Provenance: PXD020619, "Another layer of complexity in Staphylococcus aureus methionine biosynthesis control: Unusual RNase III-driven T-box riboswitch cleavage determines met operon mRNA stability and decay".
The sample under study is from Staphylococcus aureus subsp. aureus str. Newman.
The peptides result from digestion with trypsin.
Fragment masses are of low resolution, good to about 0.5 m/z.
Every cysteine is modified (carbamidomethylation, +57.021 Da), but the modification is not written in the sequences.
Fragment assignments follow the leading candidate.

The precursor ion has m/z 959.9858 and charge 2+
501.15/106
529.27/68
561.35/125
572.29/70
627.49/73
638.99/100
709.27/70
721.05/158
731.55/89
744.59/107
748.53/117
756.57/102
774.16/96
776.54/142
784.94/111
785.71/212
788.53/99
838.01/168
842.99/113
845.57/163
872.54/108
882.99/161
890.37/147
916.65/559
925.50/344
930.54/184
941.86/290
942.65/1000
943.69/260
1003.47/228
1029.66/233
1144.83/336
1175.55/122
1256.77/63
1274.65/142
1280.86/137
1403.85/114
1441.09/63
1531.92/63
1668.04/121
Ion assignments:
744.59  y6
845.57  y7 +T
916.65  y8 +A
1029.66  y9 +I
1144.83  y10 +D
1280.86  y11 +K(+8.01)
721.05  y12²⁺ +C
785.71  y13²⁺ +E
842.99  y14²⁺ +D
890.37  b7
1003.47  b8 +I
1175.55  b10 +AT
1274.65  b11 +V
1531.92  b13 +EQ
882.99  b15²⁺ +K(+8.01)P
627.49  y5-H2O
776.54  y13-H2O²⁺
872.54  b7-H2O
1256.77  b11-H2O
Putative peptide: YADECK(+8.01)DIATVEQK(+8.01)PK(+8.01) [very strong]
Mods: a heavy SILAC label on K6, a heavy SILAC label on K14 and a heavy SILAC label on K16; Error: +0.1 ppm; Share of listed intensity explained: 47%; Cleavages seen: 12 of 15; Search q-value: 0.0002; Observed mass: 1917.957 Da; Residues the ladder does not order: Y1-A2, E12-Q13, K14-P15